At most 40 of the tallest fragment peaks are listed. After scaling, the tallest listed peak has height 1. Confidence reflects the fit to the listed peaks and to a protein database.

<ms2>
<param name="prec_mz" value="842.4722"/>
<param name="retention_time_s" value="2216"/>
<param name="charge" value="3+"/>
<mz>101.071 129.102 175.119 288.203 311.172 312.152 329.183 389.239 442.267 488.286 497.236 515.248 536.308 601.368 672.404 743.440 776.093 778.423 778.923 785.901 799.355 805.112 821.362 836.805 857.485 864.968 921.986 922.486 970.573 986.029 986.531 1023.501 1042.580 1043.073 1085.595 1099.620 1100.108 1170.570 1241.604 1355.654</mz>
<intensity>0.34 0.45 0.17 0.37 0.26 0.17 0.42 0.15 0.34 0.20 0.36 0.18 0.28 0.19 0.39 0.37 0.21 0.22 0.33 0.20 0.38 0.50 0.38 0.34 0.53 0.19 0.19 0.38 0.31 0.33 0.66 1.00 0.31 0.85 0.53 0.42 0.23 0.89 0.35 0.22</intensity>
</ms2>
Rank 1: ISQILKDQGVTEKDLNAAIAELR (prob. 99%)
Molecular formula: C109H189N31O37
Error: +3.4 ppm
Explained intensity: 50%
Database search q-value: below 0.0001
Fragment assignments: y(1) at 175.12 | y(2) at 288.20 | y(4) at 488.29 | y(5) at 601.37 | y(6) at 672.40 | y(7) at 743.44 | y(8) at 857.49 | y(9) at 970.57 | y(10) at 1085.60 | y(17)++ at 921.99 | y(18)++ at 986.03 | y(19)++ at 1042.58 | b(3) at 329.18 | b(4) at 442.27 | b(14)++ at 778.42 | b(3)-H2O at 311.17 | b(3)-NH3 at 312.15 | precursor-NH3+++ at 836.81 | Imm-Q at 101.07 | b(14)++ M+1 at 778.92 | y(17)++ M+1 at 922.49 | y(18)++ M+1 at 986.53
Probably co-isolated: ESLNAFGDDTVFLEK, 2+, precursor 842.91. Ions: y(3) at 389.24 | b(5) at 515.25 | y(4) at 536.31 | y(9) at 1023.50 | y(10) at 1170.57 | y(11) at 1241.60 | y(12) at 1355.65

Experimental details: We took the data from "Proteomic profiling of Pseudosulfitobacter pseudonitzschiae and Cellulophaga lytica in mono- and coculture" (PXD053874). Species in the dataset: Cellulophaga lytica and Pseudosulfitobacter pseudonitzschiae. The sample: material: cells from agar colonies; medium: RMAR agar (1.2% agar). Peptides were produced with trypsin as the protease. Which instrument and fragmentation? Orbitrap Exploris 480 and HCD.